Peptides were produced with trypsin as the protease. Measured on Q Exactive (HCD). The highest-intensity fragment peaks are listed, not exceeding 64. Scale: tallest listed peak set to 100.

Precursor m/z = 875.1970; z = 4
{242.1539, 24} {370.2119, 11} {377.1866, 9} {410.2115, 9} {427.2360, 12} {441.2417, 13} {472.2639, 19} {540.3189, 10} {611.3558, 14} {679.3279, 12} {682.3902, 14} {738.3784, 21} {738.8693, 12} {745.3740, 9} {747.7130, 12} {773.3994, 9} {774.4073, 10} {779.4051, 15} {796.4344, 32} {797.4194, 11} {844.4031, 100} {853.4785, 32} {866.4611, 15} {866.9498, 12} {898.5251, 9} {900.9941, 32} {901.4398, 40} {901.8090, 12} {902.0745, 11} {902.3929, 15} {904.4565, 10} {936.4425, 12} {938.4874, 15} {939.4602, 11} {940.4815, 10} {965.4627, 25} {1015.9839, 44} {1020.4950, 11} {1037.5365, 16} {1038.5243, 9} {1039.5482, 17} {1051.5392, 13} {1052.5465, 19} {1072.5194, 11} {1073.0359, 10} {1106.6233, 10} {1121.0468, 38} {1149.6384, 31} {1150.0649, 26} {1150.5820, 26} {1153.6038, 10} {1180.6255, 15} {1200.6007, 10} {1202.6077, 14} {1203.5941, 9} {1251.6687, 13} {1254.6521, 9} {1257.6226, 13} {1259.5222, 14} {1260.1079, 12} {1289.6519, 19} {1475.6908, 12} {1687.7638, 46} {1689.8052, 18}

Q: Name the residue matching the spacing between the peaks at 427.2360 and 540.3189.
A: The gap comes to 113.0829. The residue that fits is leucine or isoleucine (L/I), residue mass 113.0841.

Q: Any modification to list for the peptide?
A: None.

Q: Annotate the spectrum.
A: b2 (242.1539), b3 (370.2119), b4-NH3 (410.2115), b4 (427.2360), y4 (472.2639), b5 (540.3189), b6 (611.3558), b7 (682.3902), y20 3+ (747.7130), b8-NH3 (779.4051), b8 (796.4344), y15 2+ (844.4031), y8 (853.4785), y25 3+ (901.4398), y26 3+ (939.4602), y17 2+ (965.4627), y18 2+ (1015.9839), b11-NH3 (1020.4950), b11 (1037.5365), y10 (1039.5482), y19 2+ (1072.5194), y20 2+ (1121.0468), b12 (1200.6007), y11 (1202.6077), b13 (1257.6226), y12 (1289.6519), y13 (1475.6908), y15 (1687.7638)

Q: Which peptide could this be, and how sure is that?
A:
* LQQGLAANPSGYGPLTELPDWSYADGRPAPPMK, probability 99%